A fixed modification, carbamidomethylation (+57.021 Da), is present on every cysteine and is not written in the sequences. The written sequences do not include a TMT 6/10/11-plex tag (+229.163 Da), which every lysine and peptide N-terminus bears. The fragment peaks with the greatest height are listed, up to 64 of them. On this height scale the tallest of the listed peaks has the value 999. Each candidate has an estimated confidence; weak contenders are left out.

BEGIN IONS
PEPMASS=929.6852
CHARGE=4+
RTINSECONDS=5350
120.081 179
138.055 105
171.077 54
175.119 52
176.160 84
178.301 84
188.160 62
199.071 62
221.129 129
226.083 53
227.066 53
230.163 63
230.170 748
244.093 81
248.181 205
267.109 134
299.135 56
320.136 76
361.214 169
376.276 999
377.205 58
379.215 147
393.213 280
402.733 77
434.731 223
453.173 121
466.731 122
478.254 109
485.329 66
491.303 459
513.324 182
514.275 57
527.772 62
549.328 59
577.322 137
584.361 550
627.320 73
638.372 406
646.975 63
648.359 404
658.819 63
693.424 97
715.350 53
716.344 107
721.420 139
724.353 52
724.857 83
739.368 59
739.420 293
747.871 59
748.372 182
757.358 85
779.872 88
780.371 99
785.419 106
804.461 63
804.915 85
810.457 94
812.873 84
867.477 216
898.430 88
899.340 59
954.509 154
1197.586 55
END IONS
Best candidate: M(+15.99)TVAHM(+15.99)WFDNQIHEADTTEDQSGATFDK (prob. 0.99)
Chemical formula: C154[13C]8H241N39[15N]2O55S2; Precursor error: +3.9 ppm; Explained intensity: 64%; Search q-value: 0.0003; From protein: Sodium/potassium-transporting ATPase subunit alpha-2 (Atp1a2, Q6PIE5); Position in protein: 384-411; Organism: Mus musculus; Neutral mass: 3714.712 Da; Order taken from the database: W7-E19, D20-Q21
Ion assignments: {"120.081": "imm F", "230.170": "tag ion", "244.093": "internal DQ", "267.109": "internal HE", "376.276": "y1", "377.205": "b1", "393.213": "b5²⁺", "453.173": "internal HEAD", "466.731": "b6²⁺", "478.254": "b2", "491.303": "y2", "513.324": "b3-CH4SO", "549.328": "a3", "577.322": "b3", "584.361": "b4-CH4SO", "638.372": "y3", "648.359": "b4", "721.420": "b5-CH4SO", "739.420": "y4", "785.419": "b5", "810.457": "y5", "867.477": "y6", "954.509": "y7", "1197.586": "y9"}

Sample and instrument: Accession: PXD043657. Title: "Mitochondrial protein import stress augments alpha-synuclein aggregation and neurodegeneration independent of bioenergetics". The sample was obtained from Mus musculus. Sample conditions: material: spinal cord, Triton X-100 insoluble fraction; extract: 0.5% Triton X-100 insoluble fraction. Cleavage enzyme: trypsin. Instrument | Orbitrap Fusion Lumos.